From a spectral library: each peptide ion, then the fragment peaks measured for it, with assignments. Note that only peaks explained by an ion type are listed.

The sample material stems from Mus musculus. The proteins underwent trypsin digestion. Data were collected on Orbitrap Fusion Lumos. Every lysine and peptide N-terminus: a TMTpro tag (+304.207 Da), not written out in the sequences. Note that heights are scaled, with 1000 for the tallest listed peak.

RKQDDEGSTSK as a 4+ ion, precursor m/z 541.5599
1694.8954   159 = b10-18
1607.8660   198 = b9-18
1524.8259   339 = b8
1506.8165   188 = b8-18
1496.8303   275 = a8
1437.7908   165 = b7
1380.7715   289 = b6
1251.7297   889 = b5
1234.7069   186 = b5-17
1136.7035   636 = b4
1027.5211   177 = y7
912.4898   363 = y6
876.5927   139 = b2-17
783.4531   227 = y5
639.4001   329 = y3
538.3521   1000 = y2
451.3196   737 = y1
305.2142   232 = intact tag
Conf.: confident, 99%

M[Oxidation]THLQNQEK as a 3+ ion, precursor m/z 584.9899
950.5217   211 = y5
933.4937   195 = y5-17
931.5000   138 = b5
867.5004   212 = b5-64
822.4620   375 = y4
805.4359   139 = y4-17
803.4380   192 = b4
775.4458   133 = a4
739.4415   154 = b4-64
708.4217   278 = y3
691.3961   137 = y3-17
690.3553   839 = b3
662.3607   1000 = a3
626.3575   777 = b3-64
600.8362   117 = y7^2
580.3618   498 = y2
562.3514   144 = y2-18
489.2985   253 = b2-64
452.2495   146 = b1
451.3195   677 = y1
305.2140   372 = intact tag
242.1495   110 = internal LQ
110.0711   527 = Imm-H
Conf.: confident, 99%

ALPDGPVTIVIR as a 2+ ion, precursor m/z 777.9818
1179.7054   92 = y11
1066.6237   305 = y10
1055.6029   49 = b8
1037.5918   67 = b8-18
969.5725   27 = y9
854.5435   1000 = y8
837.5181   40 = y8-17
797.5251   27 = y7
758.4348   94 = b5
701.4137   166 = b4
500.3542   25 = y4
489.3347   293 = b2
466.2287   26 = internal PDGPV
461.3399   51 = a2
376.2507   393 = b1
348.2552   75 = a1
305.2134   112 = intact tag
288.2021   28 = y2
271.1750   26 = y2-17
175.1177   161 = y1
Conf.: confident, 99%

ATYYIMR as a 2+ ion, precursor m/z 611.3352
916.5075   383 = b5
846.4155   186 = y6
803.4240   873 = b4
775.4288   148 = a4
745.3695   109 = y5
640.3610   731 = b3
582.3077   100 = y4
477.2984   227 = b2
428.1812   132 = internal TYY
402.2168   108 = y3-17
376.2515   206 = b1
306.1591   108 = y2
305.2141   282 = intact tag
289.1324   330 = y2-17
175.1189   1000 = y1
158.0922   148 = y1-17
136.0756   445 = Imm-Y
Conf.: confident, 99%

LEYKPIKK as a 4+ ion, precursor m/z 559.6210
1689.1240   158 = y6
1526.0613   96 = y5
1142.7072   489 = b4
1114.7129   113 = a4
1093.7590   1000 = y4
883.6215   132 = y2
710.4047   220 = b3
547.3403   431 = b2
451.3204   514 = y1
418.2988   492 = b1
390.3043   197 = a1
305.2147   575 = intact tag
Conf.: confident, 99%